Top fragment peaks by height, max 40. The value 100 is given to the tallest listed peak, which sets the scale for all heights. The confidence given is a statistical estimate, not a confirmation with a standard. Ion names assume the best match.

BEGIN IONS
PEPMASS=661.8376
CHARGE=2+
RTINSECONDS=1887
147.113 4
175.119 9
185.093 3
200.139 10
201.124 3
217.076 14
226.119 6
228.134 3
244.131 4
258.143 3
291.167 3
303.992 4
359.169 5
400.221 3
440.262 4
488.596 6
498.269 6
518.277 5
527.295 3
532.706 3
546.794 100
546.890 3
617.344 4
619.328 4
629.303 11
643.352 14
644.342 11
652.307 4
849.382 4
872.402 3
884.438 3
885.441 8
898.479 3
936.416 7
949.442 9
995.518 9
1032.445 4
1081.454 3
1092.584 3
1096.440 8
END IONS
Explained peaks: 175.12 [y1 +R]; 440.26 [y4 +PAP]; 527.30 [y5 +S]; 898.48 [y9]; 995.52 [y10 +P]; 498.27 [y10^2]; 1092.58 [y11 +P]; 546.79 [y11^2]; 185.09 [internal-PS]; 201.12 [internal-LS]
Top hit: ETPPSGNLSPAPR - confident
Mods: none; Molecular formula: C56H91N17O20; Monoisotopic mass: 1321.6626 Da; Precursor mass error: -1.5 ppm; Bonds covered: 6 of 12; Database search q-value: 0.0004; Protein's organism: Bos taurus; Measured neutral mass: 1321.661 Da
Further peaks fit a co-eluting peptide: NLC[+57.0215]SDDTPM[+15.9949]VR, charge 2, m/z 662.29; its peaks: 228.13 [b2]; 518.28 [y4]; 619.33 [y5]; 849.38 [y7]; 936.42 [y8]; 1096.44 [y9]

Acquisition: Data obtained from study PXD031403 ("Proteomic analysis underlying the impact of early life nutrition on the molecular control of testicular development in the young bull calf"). Source organism: Bos taurus. Testis tissue homogenized, digested with PreOmics iST kit; label-free DDA on Q Exactive HF-X with M-Class UPLC, C18 column, 85 min gradient. Recorded for this sample: material: testes parenchyma. The peptides come from proteins digested with trypsin. For these spectra the fragmentation method was HCD.